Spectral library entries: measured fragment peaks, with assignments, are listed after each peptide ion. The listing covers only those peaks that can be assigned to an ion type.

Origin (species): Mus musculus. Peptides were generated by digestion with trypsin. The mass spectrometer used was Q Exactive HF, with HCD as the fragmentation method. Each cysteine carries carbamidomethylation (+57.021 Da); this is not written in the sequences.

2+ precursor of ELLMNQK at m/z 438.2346
129.102 584 y1-H2O
130.086 195 y1-NH3
147.112 277 y1
215.138 999 a2
217.136 207 internal-LM-CO
225.122 173 b2-H2O
243.107 253 internal-NQ
243.133 169 b2
245.130 104 internal-LM
246.090 152 internal-MN
257.160 238 y2-H2O
258.144 532 y2-NH3
275.171 249 y2
338.206 134 b3-H2O
359.174 83 internal-LMN
372.187 305 y3-NH3
374.148 88 internal-MNQ
389.213 654 y3
503.227 192 y4-NH3
520.253 883 y4
616.311 87 y5-NH3
633.336 538 y5
Est. probability: 0.99

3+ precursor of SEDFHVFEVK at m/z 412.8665
120.081 940 imm. F
129.102 827 y1-H2O
130.086 800 y1-NH3
147.112 932 y1
189.087 999 a2
217.080 221 b2
228.171 84 y2-H2O
246.181 732 y2
357.212 166 y3-H2O
375.223 94 y3
376.183 215 internal-VFE
379.713 251 y6 2+
384.203 155 internal-FHV
400.161 493 internal-DFH
499.228 226 internal-DFHV
513.244 222 internal-HVFE
522.292 383 y4
529.204 114 internal-EDFH
621.360 342 y5
758.415 138 y6
Est. probability: 0.99

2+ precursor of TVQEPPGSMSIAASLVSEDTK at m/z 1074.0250
129.102 173 y1-H2O
130.086 47 y1-NH3
147.112 109 y1
173.128 267 a2
201.122 148 b2
217.082 46 internal-SE
227.102 43 internal-EP
228.134 91 internal-VQ
230.113 86 internal-AAS
245.075 43 internal-ED
248.160 194 y2
258.108 275 internal-QE
329.180 265 b3
355.159 121 internal-QEP
458.222 107 b4
579.263 203 y5
678.324 111 y6
796.894 49 y16 2+
845.419 999 y17 2+
878.433 118 y8
949.480 96 y9
1020.517 235 y10
1220.620 39 y12
1351.668 56 y13
1592.790 163 y16
1689.837 424 y17
Est. probability: 0.99

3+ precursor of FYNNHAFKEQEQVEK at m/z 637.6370
120.081 999 imm. F
129.102 557 y1-H2O
130.086 112 y1-NH3
136.075 402 imm. Y
147.113 250 y1
243.144 50 y4-H2O 2+
258.144 99 y2-H2O
276.154 96 y2
283.143 261 a2
311.138 43 b2
356.173 19 internal-HAF
366.150 46 internal-NNH
503.281 26 y4
735.349 20 y12-NH3 2+
743.357 23 y6-NH3
760.379 19 y6
792.379 25 y13-NH3 2+
800.887 53 y13 2+
882.410 23 y14 2+
889.425 76 y7
894.372 25 b7
1017.525 23 y8
1164.590 83 y9
1235.626 45 y10
Est. probability: 0.99